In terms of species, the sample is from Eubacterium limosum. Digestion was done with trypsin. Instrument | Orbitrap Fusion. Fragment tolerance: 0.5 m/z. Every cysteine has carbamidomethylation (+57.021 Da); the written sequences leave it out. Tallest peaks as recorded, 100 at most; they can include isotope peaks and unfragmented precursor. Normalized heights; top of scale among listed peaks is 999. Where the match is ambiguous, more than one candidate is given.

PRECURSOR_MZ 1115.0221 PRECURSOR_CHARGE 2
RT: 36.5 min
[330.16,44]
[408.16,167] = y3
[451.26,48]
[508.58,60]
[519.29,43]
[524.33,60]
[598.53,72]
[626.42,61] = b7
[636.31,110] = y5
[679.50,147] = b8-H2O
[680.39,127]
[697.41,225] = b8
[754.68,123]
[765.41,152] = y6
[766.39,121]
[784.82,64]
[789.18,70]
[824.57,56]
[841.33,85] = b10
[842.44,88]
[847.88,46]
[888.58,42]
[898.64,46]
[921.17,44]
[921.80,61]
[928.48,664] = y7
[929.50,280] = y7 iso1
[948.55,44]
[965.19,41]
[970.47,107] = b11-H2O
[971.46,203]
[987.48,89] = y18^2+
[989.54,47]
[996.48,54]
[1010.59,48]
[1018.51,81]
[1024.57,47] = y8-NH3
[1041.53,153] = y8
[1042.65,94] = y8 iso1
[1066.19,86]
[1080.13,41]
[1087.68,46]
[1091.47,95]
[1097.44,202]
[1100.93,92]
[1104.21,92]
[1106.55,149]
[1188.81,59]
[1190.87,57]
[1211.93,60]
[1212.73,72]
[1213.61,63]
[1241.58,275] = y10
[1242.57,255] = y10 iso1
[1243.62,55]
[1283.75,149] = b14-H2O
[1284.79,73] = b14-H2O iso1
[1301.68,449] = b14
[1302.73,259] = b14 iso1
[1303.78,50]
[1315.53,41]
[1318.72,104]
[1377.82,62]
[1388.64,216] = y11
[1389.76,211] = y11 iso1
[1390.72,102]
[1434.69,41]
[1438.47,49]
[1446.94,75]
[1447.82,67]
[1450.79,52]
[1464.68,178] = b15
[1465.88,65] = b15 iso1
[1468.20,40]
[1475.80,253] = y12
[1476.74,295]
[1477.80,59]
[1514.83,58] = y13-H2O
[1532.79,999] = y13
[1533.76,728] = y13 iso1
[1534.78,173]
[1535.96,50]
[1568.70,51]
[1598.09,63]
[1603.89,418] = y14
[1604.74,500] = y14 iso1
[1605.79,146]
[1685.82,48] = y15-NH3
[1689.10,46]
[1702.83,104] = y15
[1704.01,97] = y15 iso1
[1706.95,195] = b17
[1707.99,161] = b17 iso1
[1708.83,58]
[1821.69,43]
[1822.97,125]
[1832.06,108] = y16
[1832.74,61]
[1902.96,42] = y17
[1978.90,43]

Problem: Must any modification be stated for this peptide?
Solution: No reportable modification.

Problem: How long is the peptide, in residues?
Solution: The peptide has 21 residues.

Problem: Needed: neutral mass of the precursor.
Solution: The m/z less the proton mass (1.00728), all multiplied by 2, is 2228.030 Da.

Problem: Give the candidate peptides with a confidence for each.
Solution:
* GPTAAEVAGSFEAIYEIDTCK: 0.99

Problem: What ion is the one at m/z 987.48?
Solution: The signal at m/z 987.48 corresponds to y18^2+, namely the last 18 residues (AAEVAGSFEAIYEIDTCK), charge 2+.

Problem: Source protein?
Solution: Anthranilate phosphoribosyltransferase (trpD, A0AAC9W475), residues 55 to 75; number of other genes with the same peptide: 1.